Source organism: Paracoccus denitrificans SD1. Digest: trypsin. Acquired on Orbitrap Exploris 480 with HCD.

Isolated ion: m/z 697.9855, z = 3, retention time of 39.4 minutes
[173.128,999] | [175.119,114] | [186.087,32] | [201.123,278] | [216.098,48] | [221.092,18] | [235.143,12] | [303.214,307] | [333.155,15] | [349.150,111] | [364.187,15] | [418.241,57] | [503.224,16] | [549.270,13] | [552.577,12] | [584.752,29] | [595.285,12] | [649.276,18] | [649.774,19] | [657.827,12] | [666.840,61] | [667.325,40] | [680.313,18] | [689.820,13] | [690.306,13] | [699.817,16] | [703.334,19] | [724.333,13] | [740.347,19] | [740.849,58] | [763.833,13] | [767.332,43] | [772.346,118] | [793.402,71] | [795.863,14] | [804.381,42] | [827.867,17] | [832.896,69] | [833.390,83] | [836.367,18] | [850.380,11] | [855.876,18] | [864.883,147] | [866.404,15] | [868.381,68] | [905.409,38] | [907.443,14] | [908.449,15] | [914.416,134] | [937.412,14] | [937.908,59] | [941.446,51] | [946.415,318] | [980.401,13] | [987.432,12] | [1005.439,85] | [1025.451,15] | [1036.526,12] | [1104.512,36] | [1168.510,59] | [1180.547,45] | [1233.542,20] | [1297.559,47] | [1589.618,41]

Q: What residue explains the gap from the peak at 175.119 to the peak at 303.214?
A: gap=128.095; residue=lysine (K); residue mass=128.095

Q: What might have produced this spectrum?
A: TVYGQFVEYHTSM(ox)DDKR
Probability correct: 0.99

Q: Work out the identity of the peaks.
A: a2+ = 173.13; y15++ = 946.42; y2+ = 303.21; b2+ = 201.12; y14++ = 864.88; y15-CH4SO++ = 914.42; y12++ = 772.35; y1+ = 175.12; internal YGQ = 349.15; y8+ = 1005.44; y7+ = 868.38; y9+ = 1168.51; y15-NH3++ = 937.91; y3+ = 418.24; y8-CH4SO+ = 941.45; y10+ = 1297.56; y6+ = 767.33; y7-CH4SO+ = 804.38; y9-CH4SO+ = 1104.51; internal GQ = 186.09; y9++ = 584.75; y10-CH4SO+ = 1233.54; y6-CH4SO+ = 703.33; y12-CH4SO++ = 740.35; y10++ isotope = 649.77; internal YG = 221.09; y13++ = 836.37; y10++ = 649.28; y14-H2O++ = 855.88; y13-NH3++ = 827.87; y8++ = 503.22; internal GQF = 333.16; b3+ = 364.19; y15-H2O++ = 937.41; y12-NH3++ = 763.83; b5+ = 549.27; y8-H2O+ = 987.43; y7-H2O+ = 850.38

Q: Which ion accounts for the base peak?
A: Ion a2+ is the peak at m/z 173.128: the first 2 residues (TV), charge 1+, minus CO.